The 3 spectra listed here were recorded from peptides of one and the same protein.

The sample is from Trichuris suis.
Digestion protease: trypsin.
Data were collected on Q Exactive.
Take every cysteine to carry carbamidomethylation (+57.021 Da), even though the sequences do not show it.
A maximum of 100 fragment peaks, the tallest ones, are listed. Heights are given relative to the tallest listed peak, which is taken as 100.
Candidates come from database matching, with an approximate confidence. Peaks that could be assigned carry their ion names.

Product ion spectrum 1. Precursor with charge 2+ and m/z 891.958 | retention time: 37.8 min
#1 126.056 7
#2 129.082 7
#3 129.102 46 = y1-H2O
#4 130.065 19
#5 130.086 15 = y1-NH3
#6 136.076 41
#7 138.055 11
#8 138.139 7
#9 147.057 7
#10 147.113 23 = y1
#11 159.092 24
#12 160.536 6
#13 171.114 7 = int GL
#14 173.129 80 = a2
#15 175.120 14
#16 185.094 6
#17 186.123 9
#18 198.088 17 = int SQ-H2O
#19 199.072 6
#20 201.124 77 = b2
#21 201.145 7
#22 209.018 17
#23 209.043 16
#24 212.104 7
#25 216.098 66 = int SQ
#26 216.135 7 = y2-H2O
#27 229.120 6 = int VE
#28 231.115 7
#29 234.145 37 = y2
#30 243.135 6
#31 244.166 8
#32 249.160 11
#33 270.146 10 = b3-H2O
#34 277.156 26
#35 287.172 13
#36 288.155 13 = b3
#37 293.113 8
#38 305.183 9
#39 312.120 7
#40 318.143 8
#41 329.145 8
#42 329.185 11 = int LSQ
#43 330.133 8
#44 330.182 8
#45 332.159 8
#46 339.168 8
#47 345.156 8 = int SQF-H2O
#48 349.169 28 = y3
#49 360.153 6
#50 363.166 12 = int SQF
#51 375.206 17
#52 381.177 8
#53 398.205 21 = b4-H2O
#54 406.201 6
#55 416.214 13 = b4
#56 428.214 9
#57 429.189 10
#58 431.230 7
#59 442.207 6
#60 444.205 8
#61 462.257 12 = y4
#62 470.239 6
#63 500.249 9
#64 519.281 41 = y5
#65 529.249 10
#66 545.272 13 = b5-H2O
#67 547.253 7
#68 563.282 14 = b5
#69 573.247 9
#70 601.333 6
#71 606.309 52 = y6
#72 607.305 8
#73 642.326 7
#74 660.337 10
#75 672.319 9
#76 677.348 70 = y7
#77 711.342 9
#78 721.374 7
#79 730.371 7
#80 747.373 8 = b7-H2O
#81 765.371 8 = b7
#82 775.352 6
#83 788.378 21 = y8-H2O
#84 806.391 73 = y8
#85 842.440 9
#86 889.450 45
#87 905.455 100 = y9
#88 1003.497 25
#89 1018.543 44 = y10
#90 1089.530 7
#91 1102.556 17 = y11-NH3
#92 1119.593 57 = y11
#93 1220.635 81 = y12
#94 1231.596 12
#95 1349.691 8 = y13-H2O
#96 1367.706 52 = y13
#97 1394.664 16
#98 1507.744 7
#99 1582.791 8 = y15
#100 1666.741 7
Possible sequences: {"SLSQFTTLVEASGLDSK": "99%"}

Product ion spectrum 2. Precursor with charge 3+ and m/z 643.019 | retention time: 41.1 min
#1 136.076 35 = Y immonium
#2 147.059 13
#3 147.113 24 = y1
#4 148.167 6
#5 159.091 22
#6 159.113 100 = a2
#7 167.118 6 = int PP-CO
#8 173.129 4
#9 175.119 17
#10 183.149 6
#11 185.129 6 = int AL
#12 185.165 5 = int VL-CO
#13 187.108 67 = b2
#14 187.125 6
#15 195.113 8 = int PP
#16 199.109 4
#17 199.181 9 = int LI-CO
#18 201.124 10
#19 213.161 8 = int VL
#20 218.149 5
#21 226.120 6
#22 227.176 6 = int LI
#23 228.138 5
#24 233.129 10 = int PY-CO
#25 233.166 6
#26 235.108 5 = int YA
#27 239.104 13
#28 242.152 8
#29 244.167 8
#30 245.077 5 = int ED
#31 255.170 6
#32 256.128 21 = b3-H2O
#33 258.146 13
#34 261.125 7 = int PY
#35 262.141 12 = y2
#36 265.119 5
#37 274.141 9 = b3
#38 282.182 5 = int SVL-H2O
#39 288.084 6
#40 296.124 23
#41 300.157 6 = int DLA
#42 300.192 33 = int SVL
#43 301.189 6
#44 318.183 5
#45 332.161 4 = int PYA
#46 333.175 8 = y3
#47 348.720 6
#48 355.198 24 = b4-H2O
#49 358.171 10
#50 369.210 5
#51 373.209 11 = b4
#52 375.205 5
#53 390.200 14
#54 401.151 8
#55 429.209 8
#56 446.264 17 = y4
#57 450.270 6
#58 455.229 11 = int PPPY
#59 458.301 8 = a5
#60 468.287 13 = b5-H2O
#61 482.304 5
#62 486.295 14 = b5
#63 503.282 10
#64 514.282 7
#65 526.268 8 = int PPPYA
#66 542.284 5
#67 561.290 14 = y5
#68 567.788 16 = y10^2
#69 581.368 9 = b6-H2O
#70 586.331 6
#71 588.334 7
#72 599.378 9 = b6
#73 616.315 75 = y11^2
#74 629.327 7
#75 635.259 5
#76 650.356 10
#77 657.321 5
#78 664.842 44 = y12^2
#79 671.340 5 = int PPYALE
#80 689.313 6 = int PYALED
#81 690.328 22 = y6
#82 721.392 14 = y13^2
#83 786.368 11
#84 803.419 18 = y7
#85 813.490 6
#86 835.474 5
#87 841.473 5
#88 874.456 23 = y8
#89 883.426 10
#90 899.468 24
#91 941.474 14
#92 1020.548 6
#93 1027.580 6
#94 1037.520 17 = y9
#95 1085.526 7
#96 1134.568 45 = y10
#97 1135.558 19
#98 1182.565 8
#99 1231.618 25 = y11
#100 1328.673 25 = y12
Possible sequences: {"SVSVLIPPPYALEDLADK": "99%"}

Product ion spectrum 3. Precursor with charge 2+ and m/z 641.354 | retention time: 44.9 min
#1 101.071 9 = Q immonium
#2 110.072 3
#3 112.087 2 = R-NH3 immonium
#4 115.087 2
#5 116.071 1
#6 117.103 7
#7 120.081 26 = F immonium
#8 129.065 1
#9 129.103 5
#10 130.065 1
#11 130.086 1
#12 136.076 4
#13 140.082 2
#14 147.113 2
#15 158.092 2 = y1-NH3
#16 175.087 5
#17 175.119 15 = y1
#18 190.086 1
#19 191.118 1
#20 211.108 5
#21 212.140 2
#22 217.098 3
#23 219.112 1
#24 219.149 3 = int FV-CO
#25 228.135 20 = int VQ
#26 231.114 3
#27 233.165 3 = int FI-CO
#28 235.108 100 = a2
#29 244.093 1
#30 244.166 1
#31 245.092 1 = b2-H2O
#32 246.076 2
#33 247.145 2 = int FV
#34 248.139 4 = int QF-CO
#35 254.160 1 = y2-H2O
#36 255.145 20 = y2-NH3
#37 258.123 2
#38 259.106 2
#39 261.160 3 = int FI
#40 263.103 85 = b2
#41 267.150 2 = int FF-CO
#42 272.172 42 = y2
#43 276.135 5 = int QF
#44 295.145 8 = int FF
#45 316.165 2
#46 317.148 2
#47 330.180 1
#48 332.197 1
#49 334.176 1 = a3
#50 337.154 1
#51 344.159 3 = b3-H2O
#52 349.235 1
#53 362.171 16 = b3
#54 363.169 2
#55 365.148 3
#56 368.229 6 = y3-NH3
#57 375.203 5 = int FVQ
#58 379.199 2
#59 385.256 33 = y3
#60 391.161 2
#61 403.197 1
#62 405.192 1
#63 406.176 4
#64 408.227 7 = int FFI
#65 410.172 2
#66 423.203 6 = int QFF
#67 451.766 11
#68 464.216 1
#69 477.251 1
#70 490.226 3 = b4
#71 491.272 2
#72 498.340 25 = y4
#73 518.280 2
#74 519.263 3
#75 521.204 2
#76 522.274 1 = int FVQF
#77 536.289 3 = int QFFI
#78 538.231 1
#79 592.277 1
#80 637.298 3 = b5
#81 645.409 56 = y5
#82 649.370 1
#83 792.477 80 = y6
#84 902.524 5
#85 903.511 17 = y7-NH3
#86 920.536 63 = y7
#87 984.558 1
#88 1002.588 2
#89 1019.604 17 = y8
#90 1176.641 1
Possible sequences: {"DFVQFFILPR": "99%"}

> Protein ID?
FAS1 domain-containing protein (M513_02643, A0A085NNM4).

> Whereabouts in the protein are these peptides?
DFVQFFILPR (327-336), SVSVLIPPPYALEDLADK (444-461), SLSQFTTLVEASGLDSK (561-577).

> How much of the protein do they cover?
6% (45 of 720 residues).